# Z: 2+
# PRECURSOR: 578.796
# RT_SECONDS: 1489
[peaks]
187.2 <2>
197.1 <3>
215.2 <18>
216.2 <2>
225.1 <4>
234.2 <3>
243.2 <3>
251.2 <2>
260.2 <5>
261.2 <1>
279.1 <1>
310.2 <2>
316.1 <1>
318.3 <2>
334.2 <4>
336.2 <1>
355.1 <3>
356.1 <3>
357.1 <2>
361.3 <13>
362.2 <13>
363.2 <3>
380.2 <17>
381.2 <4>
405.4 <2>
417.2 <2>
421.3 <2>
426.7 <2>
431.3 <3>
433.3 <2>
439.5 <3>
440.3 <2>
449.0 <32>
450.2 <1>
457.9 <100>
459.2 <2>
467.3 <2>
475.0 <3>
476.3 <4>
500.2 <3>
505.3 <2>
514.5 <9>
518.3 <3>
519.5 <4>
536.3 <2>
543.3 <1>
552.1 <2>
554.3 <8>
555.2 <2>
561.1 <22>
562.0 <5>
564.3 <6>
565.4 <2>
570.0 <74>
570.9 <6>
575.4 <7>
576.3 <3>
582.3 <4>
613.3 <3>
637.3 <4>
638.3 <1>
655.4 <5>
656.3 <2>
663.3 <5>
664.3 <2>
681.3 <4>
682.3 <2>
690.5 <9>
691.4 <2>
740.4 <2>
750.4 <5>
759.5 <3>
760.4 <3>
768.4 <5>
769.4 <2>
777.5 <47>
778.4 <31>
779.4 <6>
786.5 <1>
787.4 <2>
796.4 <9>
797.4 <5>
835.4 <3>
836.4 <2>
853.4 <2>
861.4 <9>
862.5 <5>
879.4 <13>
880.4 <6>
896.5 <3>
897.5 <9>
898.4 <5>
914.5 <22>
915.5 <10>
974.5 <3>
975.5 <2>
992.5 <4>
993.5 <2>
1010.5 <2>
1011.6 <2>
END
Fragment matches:
a2	215.2
b2-H2O	225.1
b2	243.2
y2	260.2
y3	361.3
b3-H2O	362.2
b3-H2O 13C	363.2
b3	380.2
b3 13C	381.2
y8-H2O^2 or b8^2	449.0
y8^2	457.9
y4	476.3
y9^2	514.5
a5	554.3
b5-H2O	564.3
b5-H2O 13C	565.4
prec-H2O^2	570.0
y5	575.4
y5 13C	576.3
b5	582.3
b6-H2O	663.3
b6-H2O 13C	664.3
b6	681.3
b6 13C	682.3
y6	690.5
y6 13C	691.4
y7-H2O	759.5
y7-NH3	760.4
a7	768.4
y7	777.5
b7	796.4
b7 13C	797.4
b8-H2O	879.4
b8-H2O 13C	880.4
y8-H2O	896.5
b8	897.5
b8 13C	898.4
y8	914.5
y8 13C	915.5
b9-H2O	992.5
b9-H2O 13C	993.5
Proposed peptide: EIHSDVDTIK (0.99)
Modifications: none
Molecular formula: C49H81N13O19
Calculated monoisotopic mass: 1155.5772 Da
Bond coverage: 8 of 9

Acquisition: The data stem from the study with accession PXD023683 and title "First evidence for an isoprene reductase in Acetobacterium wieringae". Experimental condition: organism: enrichment culture (Acetobacterium wieringae and Comamonas sp.); material: cells; medium: H2/bicarbonate minimal medium; treatment: isoprene; time: 10 days. For digestion, trypsin was used. Which instrument and fragmentation? Orbitrap Fusion Lumos and HCD. Fragment m/z values are accurate only to about 0.5.